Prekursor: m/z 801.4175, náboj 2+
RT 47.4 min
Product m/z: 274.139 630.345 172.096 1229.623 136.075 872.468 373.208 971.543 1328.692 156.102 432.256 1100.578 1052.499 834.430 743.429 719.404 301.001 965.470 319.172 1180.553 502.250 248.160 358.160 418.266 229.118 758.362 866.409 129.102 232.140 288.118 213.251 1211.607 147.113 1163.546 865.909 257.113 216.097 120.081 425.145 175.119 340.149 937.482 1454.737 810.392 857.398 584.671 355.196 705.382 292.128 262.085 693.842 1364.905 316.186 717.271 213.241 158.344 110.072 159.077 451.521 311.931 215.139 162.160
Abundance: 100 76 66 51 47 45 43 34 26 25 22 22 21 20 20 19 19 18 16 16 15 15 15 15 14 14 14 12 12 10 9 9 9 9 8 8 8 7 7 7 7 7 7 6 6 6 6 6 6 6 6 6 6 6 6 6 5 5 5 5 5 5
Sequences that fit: {"K(+86.04)TGEKIGWDASAPR": "40%"}
Peak labels: 630.345 (b5), 1229.623 (y11), 373.208 (b3), 1100.578 (y10), 743.429 (b6), 502.250 (b4), 288.118 (internal TGE), 1211.607 (y11-H2O), 175.119 (y1), 355.196 (b3-H2O), 316.186 (b2)

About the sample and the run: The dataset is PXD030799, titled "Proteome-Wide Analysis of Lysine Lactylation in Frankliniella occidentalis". Sample organism: Frankliniella sp. BIOUG14947-G11. Conditions of this sample: material: whole insect; extract: anti-lactyllysine immunoaffinity enrichment. Cleavage enzyme: trypsin. For these measurements the instrument was Q Exactive HF and fragmentation was done by HCD.